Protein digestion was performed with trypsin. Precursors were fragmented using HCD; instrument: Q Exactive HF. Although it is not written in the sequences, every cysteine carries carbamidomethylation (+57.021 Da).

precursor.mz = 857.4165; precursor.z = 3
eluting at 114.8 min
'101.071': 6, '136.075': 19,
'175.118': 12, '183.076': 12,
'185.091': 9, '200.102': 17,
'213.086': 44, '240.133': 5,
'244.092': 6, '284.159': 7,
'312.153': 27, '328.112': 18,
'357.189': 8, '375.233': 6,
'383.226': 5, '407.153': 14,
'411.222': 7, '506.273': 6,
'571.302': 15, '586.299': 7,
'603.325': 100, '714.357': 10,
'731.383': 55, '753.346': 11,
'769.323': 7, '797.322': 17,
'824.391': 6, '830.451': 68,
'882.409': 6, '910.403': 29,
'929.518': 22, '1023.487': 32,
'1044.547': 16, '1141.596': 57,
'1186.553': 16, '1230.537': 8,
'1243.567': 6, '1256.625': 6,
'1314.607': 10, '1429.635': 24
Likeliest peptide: AQEEMAHLLYGADPDVVQPMTVR
How sure: near certain, 99%
Mods: none | Molecular formula: C111H176N30O36S2 | Calculated monoisotopic mass: 2569.2305 Da | Precursor error: -1.1 ppm | Explained intensity: 94% | Backbone bonds with an ion: 16 of 22 | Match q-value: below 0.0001 | Measured neutral mass: 2569.228 Da | Order taken from the database: A1-Q2, E3-H7, T21-V22
Peak identities: y_1 (175.118); y_3 (375.233); y_4 (506.273); y_5 (603.325); y_6 (731.383); y_7 (830.451); y_8 (929.518); y_9 (1044.547); y_10 (1141.596); y_10²⁺ (571.302); y_11 (1256.625); b_2 (200.102); b_7 (797.322); b_8 (910.403); b_9 (1023.487); b_10 (1186.553); b_11 (1243.567); b_12 (1314.607); b_13 (1429.635); y_5-NH3 (586.299); y_6-NH3 (714.357); y_6-H2O²⁺ (357.189); b_2-NH3 (183.076); a_7 (769.323); a_8 (882.409); internal DP-CO (185.091); internal DP (213.086); internal GAD (244.092); internal PDV (312.153); internal DPD (328.112); internal YGAD (407.153); internal PDVV (411.222); immonium Q (101.071); immonium Y (136.075)